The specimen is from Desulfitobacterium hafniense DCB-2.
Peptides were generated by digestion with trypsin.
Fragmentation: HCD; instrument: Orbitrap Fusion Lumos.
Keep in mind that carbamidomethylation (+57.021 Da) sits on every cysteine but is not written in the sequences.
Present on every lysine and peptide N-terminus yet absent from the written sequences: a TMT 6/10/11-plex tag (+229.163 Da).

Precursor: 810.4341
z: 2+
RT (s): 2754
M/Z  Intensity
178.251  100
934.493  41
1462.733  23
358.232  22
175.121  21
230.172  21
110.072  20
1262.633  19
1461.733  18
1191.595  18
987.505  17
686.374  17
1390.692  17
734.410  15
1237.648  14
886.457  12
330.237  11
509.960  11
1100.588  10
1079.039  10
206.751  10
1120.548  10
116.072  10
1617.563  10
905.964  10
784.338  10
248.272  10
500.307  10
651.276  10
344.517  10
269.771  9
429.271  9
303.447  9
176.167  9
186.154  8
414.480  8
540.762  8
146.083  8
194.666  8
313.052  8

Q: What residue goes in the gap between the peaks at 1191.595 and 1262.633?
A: A difference of 71.038 is observed; it matches alanine (A), residue mass 71.037.

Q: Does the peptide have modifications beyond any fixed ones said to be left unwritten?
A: None to report.

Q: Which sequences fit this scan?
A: QAAADAETLHAHR
Probability correct: 99%

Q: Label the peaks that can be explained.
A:
110.072  H immonium
175.121  y1
230.172  whole tag
330.237  a1
358.232  b1
429.271  b2
500.307  b3
686.374  b5
734.410  y6
886.457  b7
934.493  y8
987.505  b8
1100.588  b9
1191.595  y11
1237.648  b10
1262.633  y12

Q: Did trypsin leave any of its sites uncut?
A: It has none.

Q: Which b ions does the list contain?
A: b1, b2, b3, b5, b7, b8, b9 and b10.

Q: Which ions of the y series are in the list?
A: y1, y6, y8, y11 and y12.